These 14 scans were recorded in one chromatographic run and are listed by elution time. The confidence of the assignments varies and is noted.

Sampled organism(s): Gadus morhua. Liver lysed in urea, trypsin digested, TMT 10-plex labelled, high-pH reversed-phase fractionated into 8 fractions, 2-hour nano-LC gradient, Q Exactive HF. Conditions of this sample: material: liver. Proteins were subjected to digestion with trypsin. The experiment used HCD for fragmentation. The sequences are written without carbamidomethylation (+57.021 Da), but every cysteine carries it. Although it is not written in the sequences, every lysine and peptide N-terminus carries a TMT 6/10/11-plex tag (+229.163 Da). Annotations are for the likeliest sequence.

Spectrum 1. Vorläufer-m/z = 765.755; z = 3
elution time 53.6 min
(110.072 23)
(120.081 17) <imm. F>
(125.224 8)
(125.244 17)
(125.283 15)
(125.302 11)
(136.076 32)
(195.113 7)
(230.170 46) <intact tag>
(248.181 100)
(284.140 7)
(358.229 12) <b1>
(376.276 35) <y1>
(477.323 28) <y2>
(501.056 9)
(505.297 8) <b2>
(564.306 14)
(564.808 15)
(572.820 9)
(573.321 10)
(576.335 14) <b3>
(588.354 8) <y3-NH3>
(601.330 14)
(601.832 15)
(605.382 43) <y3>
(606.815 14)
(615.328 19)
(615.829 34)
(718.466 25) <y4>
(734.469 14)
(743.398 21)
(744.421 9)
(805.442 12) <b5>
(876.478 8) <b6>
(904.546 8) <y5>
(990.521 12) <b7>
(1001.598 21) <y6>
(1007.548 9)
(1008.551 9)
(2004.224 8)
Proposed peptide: QFATQANM[+15.9949]VGPWIQTK with an M+1 precursor, probability 0.99
Molecular formula: C98[13C]8H166N24[15N]2O28S
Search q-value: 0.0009

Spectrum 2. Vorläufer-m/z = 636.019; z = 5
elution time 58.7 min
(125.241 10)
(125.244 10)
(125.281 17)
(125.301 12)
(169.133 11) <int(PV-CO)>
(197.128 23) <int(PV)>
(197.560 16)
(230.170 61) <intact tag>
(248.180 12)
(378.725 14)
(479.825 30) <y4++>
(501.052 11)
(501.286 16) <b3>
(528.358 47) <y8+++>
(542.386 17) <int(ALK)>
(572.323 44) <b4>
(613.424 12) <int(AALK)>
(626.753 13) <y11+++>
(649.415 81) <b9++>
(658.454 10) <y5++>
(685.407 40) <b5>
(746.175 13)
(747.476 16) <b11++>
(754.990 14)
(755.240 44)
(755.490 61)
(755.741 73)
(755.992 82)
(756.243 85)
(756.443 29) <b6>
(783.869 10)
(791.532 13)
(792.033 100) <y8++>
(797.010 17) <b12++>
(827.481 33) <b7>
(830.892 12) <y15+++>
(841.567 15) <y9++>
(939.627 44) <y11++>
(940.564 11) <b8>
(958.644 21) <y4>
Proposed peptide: EAAALAALKPVVPAVKPQKK with an M+1 precursor, probability 0.99
Molecular formula: C134[13C]20H265N30[15N]5O34
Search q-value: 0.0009
Source protein: SERPINE1 mRNA binding protein 1a (serbp1a, A0A8C4ZM16)

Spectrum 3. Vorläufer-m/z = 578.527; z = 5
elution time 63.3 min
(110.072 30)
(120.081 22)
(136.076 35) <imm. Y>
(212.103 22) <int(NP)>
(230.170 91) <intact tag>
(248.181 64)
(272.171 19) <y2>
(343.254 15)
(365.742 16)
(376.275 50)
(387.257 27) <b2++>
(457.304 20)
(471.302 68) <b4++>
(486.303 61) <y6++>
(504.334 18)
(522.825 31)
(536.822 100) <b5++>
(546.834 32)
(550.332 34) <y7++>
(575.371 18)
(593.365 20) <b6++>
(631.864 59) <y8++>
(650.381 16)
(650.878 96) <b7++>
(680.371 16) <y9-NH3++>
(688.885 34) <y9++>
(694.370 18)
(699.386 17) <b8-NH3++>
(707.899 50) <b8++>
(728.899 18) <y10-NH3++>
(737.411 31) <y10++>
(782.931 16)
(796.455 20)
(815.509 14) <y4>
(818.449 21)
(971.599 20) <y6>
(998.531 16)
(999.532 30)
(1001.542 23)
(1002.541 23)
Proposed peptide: WKPAMIDNPNYQGVWKPR with an M+1 precursor, probability 0.99
Molecular formula: C126[13C]12H210N31[15N]3O31S
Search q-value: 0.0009
Source protein: Calnexin (CANX, A0A8C5F3Z3)

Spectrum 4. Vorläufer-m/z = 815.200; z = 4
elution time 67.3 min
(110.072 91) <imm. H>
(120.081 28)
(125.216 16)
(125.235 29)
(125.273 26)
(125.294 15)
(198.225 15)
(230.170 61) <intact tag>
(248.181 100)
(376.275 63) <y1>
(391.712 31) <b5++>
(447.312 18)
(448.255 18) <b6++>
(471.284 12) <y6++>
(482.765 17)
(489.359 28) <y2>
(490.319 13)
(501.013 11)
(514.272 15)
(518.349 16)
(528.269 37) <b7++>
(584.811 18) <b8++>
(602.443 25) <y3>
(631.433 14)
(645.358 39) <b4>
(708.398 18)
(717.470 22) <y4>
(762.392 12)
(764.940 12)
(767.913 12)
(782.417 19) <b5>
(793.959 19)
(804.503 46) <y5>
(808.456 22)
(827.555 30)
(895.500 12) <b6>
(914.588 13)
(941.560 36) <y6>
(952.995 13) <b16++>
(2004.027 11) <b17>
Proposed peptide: VNMAHLCILGSHAVN[+0.9840]GVAQIHSDIIK with an M+1 precursor, probability 0.85
Molecular formula: C137[13C]8H240N38[15N]2O40S2
Source protein: Alpha-1,4 glucan phosphorylase (PYGL, A0A8C5C432)

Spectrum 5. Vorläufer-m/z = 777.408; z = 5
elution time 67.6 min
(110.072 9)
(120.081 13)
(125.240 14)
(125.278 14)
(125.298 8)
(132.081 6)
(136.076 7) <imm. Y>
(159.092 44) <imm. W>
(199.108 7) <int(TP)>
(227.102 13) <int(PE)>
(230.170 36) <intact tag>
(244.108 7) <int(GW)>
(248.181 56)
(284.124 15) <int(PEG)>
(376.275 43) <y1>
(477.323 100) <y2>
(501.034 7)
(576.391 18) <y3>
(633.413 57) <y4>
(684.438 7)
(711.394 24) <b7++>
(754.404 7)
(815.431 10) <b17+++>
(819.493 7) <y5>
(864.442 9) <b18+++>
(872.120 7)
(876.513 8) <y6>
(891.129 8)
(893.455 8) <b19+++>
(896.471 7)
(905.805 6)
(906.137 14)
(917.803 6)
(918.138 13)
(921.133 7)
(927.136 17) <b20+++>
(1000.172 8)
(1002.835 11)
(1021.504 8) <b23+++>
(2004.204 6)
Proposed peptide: DYWEQLKPASGRPLCPSM[+15.9949]STPEGWGVTK with an M+2 precursor, probability 0.80

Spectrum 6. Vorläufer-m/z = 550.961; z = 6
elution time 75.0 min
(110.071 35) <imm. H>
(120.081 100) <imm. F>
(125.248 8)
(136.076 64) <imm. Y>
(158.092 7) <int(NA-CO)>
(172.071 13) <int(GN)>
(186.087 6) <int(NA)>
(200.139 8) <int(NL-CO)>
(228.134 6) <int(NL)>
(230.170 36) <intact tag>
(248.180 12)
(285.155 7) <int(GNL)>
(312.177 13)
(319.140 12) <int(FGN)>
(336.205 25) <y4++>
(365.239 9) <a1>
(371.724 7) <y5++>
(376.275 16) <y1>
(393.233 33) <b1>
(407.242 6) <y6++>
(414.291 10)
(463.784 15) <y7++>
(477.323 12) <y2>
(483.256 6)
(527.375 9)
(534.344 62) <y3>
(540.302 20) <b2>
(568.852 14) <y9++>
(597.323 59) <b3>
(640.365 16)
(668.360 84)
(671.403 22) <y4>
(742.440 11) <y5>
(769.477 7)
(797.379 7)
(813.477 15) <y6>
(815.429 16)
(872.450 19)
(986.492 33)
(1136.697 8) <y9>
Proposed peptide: YFGGFGNLYNAETILCNPLIAAHGTK with an M+1 precursor, probability 0.75 / YFGGFGN[+0.9840]LYNAETILCNPLIAAHGTK, probability 0.05

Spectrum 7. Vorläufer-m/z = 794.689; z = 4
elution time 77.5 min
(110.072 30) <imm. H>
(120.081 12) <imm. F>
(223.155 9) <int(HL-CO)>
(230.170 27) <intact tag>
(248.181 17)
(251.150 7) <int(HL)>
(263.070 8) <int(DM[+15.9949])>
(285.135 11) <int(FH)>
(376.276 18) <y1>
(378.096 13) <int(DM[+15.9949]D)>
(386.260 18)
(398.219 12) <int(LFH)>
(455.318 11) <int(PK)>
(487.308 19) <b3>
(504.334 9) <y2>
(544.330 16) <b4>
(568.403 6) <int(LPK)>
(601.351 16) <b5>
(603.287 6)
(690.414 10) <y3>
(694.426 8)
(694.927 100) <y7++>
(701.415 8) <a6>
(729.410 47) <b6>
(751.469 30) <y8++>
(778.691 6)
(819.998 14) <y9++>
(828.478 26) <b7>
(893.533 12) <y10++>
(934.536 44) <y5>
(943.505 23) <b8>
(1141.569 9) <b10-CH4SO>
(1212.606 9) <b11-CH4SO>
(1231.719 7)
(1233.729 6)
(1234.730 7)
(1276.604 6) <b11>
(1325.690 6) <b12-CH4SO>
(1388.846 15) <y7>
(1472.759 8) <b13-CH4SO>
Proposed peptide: SGLGGQVDM[+15.9949]DALFHLPKPFWQK with an M+1 precursor, probability 0.99
Molecular formula: C139[13C]12H231N32[15N]3O37S
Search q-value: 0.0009

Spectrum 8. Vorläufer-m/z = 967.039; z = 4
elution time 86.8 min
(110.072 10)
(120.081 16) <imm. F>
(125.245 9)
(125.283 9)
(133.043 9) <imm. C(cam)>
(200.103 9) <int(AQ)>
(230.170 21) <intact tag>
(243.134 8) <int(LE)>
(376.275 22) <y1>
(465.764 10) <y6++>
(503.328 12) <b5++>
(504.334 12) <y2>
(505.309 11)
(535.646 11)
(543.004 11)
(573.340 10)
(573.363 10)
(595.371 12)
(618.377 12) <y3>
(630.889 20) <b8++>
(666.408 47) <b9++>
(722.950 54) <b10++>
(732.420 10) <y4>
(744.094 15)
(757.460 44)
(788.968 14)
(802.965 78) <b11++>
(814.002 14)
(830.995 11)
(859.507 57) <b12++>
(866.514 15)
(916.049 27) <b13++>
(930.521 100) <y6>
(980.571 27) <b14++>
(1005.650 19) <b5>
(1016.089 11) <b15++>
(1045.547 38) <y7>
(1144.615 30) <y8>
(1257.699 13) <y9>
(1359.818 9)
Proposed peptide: KGFITPGTALCLLEAQAATGFIVDPTNNQK with an M+2 precursor, probability 0.95
Molecular formula: C165[13C]12H287N40[15N]3O50S
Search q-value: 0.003
Source protein: Epiplakin (A0A8C5CCK4)

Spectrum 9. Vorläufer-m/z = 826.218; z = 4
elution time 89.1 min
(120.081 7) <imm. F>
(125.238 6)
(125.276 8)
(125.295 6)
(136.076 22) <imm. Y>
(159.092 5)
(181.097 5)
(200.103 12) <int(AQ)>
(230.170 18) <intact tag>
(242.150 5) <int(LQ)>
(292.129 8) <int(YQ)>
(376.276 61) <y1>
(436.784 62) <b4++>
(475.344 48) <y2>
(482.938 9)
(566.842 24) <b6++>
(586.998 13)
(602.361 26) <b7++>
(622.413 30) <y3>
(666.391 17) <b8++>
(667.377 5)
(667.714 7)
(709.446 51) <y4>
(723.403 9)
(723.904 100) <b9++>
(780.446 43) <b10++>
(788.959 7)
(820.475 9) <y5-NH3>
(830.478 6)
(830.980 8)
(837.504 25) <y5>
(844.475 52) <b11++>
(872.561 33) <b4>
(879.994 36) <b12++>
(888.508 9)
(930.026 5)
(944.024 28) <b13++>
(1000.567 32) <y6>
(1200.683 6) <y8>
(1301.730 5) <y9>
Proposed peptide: GKLDPYAQDLQAQLTSLYQSFVK with an M+1 precursor, probability 0.99
Molecular formula: C143[13C]12H245N32[15N]3O43
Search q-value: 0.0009
Source protein: Apolipoprotein A-I-like (LOC115553333, A0A8C5F819)

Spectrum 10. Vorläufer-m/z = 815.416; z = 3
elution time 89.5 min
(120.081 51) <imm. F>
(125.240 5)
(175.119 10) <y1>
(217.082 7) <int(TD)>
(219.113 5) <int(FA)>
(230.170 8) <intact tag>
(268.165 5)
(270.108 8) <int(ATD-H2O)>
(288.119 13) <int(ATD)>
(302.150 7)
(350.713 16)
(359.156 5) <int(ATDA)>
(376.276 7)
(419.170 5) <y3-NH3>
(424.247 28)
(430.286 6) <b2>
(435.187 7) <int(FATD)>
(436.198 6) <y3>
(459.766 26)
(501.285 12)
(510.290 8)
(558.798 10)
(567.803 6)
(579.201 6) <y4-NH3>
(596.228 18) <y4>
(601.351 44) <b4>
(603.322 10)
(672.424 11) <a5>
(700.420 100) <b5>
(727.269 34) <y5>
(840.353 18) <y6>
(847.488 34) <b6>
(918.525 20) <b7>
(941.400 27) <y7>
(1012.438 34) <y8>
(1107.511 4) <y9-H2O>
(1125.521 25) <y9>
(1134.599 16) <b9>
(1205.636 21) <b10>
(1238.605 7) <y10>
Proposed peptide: TVGNVFATDAILATLMCCTR with an M+1 precursor, probability 0.99
Molecular formula: C101[13C]4H176N27[15N]O32S3
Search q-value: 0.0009
Source protein: Eukaryotic translation initiation factor 3 subunit D (eif3d, A0A8C5B3T9)

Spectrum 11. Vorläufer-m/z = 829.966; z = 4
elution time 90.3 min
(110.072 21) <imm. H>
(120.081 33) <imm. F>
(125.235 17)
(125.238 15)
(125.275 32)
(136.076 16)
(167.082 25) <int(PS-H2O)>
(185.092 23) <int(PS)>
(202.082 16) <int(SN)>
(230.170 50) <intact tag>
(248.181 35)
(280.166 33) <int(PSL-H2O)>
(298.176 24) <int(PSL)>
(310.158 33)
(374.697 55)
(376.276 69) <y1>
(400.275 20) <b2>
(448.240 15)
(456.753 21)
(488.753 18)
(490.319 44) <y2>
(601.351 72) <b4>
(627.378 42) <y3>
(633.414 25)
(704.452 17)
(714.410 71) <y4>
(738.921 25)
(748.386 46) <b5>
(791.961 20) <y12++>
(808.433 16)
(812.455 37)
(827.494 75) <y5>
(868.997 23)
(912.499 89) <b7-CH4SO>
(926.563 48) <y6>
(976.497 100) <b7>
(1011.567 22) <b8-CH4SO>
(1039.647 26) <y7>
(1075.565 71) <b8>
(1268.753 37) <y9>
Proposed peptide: GISNM[+15.9949]LDVPSLFTLSNITQLVLSHNK with an M+1 precursor, probability 0.99
Molecular formula: C142[13C]8H249N35[15N]2O44S
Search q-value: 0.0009
Source protein: Ras suppressor protein 1 (RSU1, A0A8C5B3H7)

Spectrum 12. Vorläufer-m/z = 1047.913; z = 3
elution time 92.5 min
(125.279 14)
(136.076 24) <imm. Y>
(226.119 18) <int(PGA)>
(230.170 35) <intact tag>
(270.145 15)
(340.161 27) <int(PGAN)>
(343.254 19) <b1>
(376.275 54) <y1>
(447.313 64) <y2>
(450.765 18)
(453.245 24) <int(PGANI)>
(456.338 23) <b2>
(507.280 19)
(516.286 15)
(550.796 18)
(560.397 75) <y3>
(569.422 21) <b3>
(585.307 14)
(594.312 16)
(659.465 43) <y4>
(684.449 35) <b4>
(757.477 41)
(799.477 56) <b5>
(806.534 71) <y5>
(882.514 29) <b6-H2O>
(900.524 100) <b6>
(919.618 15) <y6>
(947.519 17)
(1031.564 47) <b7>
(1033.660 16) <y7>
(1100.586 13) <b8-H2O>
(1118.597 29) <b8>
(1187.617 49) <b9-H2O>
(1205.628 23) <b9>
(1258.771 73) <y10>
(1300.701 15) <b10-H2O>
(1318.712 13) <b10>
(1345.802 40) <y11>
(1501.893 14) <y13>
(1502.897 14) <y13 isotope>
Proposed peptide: IILDDTMSSLSAYGVSPGANIFVLAK with an M+1 precursor, probability 0.99
Molecular formula: C137[13C]8H236N30[15N]2O42S
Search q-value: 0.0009
Source protein: ISG15 ubiquitin like modifier (ISG15, Q06Z45)

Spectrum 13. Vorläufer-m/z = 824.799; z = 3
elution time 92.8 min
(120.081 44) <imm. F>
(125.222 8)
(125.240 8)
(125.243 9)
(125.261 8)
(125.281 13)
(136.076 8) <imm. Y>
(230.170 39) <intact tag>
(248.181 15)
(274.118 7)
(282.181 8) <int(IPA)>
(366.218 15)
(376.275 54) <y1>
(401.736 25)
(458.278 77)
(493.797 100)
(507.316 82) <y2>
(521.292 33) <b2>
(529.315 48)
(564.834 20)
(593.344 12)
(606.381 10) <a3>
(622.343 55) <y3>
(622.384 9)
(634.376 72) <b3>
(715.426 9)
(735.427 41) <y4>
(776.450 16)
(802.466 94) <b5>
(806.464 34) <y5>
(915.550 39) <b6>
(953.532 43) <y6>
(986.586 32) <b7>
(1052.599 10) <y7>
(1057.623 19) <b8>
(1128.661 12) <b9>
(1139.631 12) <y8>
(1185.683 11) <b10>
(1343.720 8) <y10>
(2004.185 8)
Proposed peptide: YQIPALAAAGFSVFALDMK with an M+1 precursor, probability 0.99
Molecular formula: C111[13C]8H185N23[15N]2O29S
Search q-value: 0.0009
Source protein: Epoxide hydrolase 2, cytoplasmic (A0A8C5C592)

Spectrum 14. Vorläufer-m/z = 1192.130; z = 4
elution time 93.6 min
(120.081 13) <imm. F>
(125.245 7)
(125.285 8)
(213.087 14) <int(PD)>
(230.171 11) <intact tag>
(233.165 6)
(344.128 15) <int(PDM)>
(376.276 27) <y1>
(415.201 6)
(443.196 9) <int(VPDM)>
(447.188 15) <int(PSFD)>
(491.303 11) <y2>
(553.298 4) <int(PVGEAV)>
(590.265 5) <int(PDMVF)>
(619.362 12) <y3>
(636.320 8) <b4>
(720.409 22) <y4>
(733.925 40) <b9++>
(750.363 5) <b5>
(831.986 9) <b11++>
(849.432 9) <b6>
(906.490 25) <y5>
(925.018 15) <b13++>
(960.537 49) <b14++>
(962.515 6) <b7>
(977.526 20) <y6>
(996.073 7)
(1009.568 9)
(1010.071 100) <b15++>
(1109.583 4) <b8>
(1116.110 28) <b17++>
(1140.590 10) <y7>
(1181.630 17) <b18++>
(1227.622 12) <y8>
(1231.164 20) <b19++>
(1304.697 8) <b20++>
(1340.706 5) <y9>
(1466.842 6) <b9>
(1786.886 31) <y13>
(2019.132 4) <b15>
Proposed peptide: FSGDNVIFKPVGEAVPDMVFLGSLPSFDLSYAWTQDK with an M+1 precursor, probability 0.99
Molecular formula: C214[13C]12H338N45[15N]3O62S
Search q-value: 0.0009
Source protein: Endoplasmic reticulum protein 44 (ERP44, A0A8C5FS69)